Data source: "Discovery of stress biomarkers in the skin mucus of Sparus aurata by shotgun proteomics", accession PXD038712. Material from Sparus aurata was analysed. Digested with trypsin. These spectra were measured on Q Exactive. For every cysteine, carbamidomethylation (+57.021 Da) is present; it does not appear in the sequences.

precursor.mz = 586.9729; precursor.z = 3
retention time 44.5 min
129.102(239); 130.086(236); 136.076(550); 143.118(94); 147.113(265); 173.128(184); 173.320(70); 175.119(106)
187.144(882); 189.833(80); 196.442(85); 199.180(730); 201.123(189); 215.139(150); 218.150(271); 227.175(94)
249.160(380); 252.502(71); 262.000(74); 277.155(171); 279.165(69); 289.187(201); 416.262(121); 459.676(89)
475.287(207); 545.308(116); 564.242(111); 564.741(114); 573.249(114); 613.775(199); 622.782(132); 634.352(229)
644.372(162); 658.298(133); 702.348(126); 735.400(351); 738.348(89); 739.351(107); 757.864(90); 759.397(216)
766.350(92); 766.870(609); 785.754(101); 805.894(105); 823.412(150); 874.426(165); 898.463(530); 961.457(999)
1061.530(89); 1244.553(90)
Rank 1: IIEEVRDHYESVAAK [very high, 99%]
Chemical formula: C77H123N21O26 | Calculated mass: 1757.8948 Da | Explained intensity: 37% | Bonds covered: 7 of 14 | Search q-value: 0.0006 | Residues the ladder does not order: E4-E10, S11-V12
Interpreted peaks: 129.10 (y1-H2O) | 130.09 (y1-NH3) | 136.08 (imm. Y) | 147.11 (y1) | 199.18 (a2) | 201.12 (y2-NH3) | 218.15 (y2) | 227.18 (b2) | 289.19 (y3) | 475.29 (y5) | 702.35 (y12++) | 757.86 (y13-H2O++) | 766.87 (y13++) | 823.41 (y14++)